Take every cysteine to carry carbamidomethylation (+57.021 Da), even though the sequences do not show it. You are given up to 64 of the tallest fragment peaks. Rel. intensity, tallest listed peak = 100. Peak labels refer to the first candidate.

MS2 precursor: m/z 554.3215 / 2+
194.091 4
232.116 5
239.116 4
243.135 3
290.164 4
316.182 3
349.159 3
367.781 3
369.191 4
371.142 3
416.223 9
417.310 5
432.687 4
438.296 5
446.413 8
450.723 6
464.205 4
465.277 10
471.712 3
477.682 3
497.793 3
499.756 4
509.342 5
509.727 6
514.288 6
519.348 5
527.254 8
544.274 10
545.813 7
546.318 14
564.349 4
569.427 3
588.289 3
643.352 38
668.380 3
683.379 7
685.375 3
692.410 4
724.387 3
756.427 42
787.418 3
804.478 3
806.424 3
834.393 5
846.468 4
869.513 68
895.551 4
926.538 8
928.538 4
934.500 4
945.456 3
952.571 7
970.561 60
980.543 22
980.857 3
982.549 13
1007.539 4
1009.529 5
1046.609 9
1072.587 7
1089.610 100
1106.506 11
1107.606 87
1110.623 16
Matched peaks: 416.22 = y4 | 544.27 = y5 | 643.35 = y6 | 756.43 = y7 | 869.51 = y8 | 970.56 = y9 | 239.12 = b2 | 465.28 = b4 | 564.35 = b5 | 692.41 = b6 | 846.47 = b8 | 527.25 = y5-NH3 | 952.57 = y9-H2O | 545.81 = precursor-NH3++
Peptide: HTIIVQPGSR, 90%
PTMs: none
Formula: C48H82N16O14
Calculated monoisotopic mass: 1106.6196 Da
Precursor error: +7.9 ppm
Explained intensity: 38%
Cleavages seen: 7 of 9

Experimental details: The digesting enzyme was trypsin. Mass spectrometer: timsTOF Pro.